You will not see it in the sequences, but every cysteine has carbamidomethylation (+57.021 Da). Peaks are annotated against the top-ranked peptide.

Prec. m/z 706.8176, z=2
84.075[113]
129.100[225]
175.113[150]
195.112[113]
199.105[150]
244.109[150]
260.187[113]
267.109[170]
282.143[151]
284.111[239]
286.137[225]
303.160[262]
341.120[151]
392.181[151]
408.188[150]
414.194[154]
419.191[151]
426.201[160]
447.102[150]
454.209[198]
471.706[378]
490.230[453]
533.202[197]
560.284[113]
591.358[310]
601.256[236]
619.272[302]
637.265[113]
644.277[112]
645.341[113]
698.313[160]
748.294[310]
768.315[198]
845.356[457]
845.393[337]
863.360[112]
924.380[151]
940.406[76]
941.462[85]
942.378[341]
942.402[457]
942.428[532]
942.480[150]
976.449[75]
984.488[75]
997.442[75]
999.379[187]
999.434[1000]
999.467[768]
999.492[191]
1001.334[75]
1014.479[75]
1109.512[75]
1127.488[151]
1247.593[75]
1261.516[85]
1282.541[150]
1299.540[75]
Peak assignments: b3+ at 286.137, b4+ at 414.194, y3+ at 419.191, y8++ at 471.706, y4+ at 490.230, y5-H2O+ at 601.256, y5+ at 619.272, p-NH3++ at 698.313, y7+ at 845.356, y8+ at 942.428, b10-H2O+ at 976.449, y9+ at 999.434, y10+ at 1127.488, y12-NH3+ at 1282.541, y12+ at 1299.540
Sequence: LGDQGPPEEAEDR
Confidence: firm, 99%
Formula: C57H89N17O25 | Calculated monoisotopic mass: 1411.6216 Da | Precursor mass error: -0.6 ppm | Share of listed intensity explained: 37% | Protein: Podocalyxin (PODXL, O00592) | Protein positions: 445-457 | Taxon: Homo sapiens

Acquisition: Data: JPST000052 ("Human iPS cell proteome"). The sample derives from Homo sapiens. Proteome profiling of a human induced pluripotent stem cell line by one-shot nano LC-MS/MS using meter-scale monolithic silica capillary columns. The study assesses the depth and speed of single-run proteome analysis rather than comparing biological conditions. Conditions of this sample: strain: 201B7 (induced pluripotent stem cell line); material: cells. Proteolysis: trypsin. The experiment used TripleTOF 5600 as its mass spectrometer.